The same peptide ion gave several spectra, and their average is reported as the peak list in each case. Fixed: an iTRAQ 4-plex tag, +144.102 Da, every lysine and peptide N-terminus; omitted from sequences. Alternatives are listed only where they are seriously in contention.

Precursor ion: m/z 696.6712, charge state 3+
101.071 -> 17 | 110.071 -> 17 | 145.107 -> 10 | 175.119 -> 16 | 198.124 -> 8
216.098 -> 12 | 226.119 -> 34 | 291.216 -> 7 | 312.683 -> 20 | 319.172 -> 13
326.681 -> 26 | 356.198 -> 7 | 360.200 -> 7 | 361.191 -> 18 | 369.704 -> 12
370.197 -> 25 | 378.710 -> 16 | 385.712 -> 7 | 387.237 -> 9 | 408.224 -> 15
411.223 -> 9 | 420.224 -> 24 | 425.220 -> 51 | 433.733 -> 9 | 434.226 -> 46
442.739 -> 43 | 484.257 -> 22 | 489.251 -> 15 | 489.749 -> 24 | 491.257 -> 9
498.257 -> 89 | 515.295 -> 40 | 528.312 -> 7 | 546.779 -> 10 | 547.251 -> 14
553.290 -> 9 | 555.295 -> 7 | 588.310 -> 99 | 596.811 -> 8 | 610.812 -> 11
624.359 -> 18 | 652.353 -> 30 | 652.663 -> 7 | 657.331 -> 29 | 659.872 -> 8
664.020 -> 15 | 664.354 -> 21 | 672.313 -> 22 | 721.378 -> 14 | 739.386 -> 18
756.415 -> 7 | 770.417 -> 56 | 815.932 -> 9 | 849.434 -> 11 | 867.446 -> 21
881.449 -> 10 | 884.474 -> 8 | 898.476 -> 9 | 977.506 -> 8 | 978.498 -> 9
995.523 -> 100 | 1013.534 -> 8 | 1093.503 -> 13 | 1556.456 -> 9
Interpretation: LEQHSQQPQLS[+79.9663]PATSGR
Confidence in the match: 0.99
Mods: phosphorylation on S11 | Elemental formula: C81[13C]3H139N27[15N]O32P | Matched intensity: 64% | Bond coverage: 13 of 16 | Source protein: Torsin-1A-interacting protein 1 (Tor1aip1, Q921T2) | Location: 130-146 | Taxon: Mus musculus
Fragment matches: 175.119 -> y1, 319.172 -> y3, 420.224 -> y4, 491.257 -> y5, 588.310 -> y6, 1093.503 -> y10, 547.251 -> y10²⁺, 387.237 -> b2, 515.295 -> b3, 652.353 -> b4, 326.681 -> b4²⁺, 739.386 -> b5, 370.197 -> b5²⁺, 867.446 -> b6, 434.226 -> b6²⁺, 498.257 -> b7²⁺, 546.779 -> b8²⁺, 610.812 -> b9²⁺, 657.331 -> y7-H3PO4, 770.417 -> y8-H3PO4, 385.712 -> y8-H3PO4²⁺, 898.476 -> y9-H3PO4, 721.378 -> b5-H2O, 361.191 -> b5-H2O²⁺, 849.434 -> b6-H2O, 425.220 -> b6-H2O²⁺, 489.251 -> b7-H2O²⁺, 624.359 -> a4, 198.124 -> int. QP-CO, 216.098 -> int. SQ, 226.119 -> int. QP, 101.071 -> imm. Q, 110.071 -> imm. H, 145.107 -> cleaved tag

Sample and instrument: The origin of the sample is Mus musculus. Which fragmentation method? HCD.